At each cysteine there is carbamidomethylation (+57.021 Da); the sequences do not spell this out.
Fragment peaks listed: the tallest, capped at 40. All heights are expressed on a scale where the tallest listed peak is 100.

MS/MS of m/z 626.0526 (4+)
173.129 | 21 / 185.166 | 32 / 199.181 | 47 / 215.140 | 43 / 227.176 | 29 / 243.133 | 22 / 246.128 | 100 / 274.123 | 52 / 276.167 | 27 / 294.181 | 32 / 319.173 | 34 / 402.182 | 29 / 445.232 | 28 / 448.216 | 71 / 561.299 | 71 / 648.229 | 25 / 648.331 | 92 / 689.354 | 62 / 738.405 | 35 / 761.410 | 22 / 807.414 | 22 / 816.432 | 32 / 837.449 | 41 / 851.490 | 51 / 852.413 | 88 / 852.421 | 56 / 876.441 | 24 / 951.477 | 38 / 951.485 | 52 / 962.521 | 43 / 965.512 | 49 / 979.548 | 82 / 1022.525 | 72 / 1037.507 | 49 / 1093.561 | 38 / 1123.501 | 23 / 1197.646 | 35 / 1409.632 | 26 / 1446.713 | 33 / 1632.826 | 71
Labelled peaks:
mz,ion
319.173,y3 +SGR
448.216,y4 +E
561.299,y5 +L
648.331,y6 +S
761.410,y7 +L
876.441,y8 +D
1123.501,y10 +SC
445.232,b4
689.354,b6 +PF
852.413,b7 +Y
951.485,b8 +V
1022.525,b9 +A
1093.561,b10 +A
648.229,int(PSTSCD)
Best candidate: HHGIPFYVAAPSTSCDLSLESGR, very high, 99%
Modifications: only the fixed ones
Calculated monoisotopic mass: 2500.1805 Da
Mass error: +0.3 ppm
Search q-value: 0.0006

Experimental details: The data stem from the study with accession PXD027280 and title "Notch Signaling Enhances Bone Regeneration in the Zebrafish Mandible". Sample origin: Danio rerio. The study asks how Notch signaling affects bone regeneration after mandibular injury in zebrafish, using pharmacological Notch inhibition and conditional transgenic Notch stimulation. Proteomics of the regenerating mandible tissue was used to examine how Notch shapes the metabolic landscape of the callus. Homogenized mandible tissue protein (200 µg) digested by FASP with LysC and trypsin, C18 desalted; nanoUPLC 180 min reversed-phase gradient on Q Exactive HF, positive ESI, Top15 data-dependent HCD. Proteins were subjected to digestion with trypsin. Tandem mass spectra were obtained on Q Exactive HF. Peaks come from MaxQuant's processed lists, in which most multiply charged fragments are given as 1+.